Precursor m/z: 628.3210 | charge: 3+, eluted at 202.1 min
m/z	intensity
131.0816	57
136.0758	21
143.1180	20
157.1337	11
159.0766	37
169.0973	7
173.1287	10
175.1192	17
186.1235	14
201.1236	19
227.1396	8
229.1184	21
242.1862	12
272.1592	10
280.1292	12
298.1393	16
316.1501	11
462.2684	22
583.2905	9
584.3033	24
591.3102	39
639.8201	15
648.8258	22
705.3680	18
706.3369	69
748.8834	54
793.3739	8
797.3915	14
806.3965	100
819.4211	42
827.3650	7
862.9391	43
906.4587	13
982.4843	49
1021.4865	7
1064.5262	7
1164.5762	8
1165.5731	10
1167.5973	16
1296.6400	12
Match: SAIDSIEK[+57.0215]YLDESSLR
ID confidence: high, 90%
PTMs: carbamidomethylation on K8; Elemental formula: C80H131N21O31; Theoretical neutral mass: 1881.9320 Da; Error: +4.9 ppm; Share of listed intensity explained: 84%; Neutral mass: 1881.941 Da; Stretches of unproven order: S1-A2, S13-L15
Peak assignments: 175.1192 is y1 | 462.2684 is y4 | 591.3102 is y5 | 706.3369 is y6 | 819.4211 is y7 | 982.4843 is y8 | 1167.5973 is y9 | 584.3033 is y9²⁺ | 1296.6400 is y10 | 648.8258 is y10²⁺ | 705.3680 is y11²⁺ | 748.8834 is y12²⁺ | 806.3965 is y13²⁺ | 862.9391 is y14²⁺ | 159.0766 is b2 | 272.1592 is b3 | 1064.5262 is b9 | 639.8201 is y10-H2O²⁺ | 797.3915 is y13-H2O²⁺ | 131.0816 is a2 | 173.1287 is int(SI-CO) | 201.1236 is int(SI) | 229.1184 is int(ID) | 298.1393 is int(IDS-H2O) | 316.1501 is int(IDS) | 136.0758 is imm(Y)

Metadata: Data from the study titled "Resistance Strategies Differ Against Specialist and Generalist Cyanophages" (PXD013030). The proteins had been digested by trypsin. For these measurements the instrument was Q Exactive and fragmentation was done by HCD.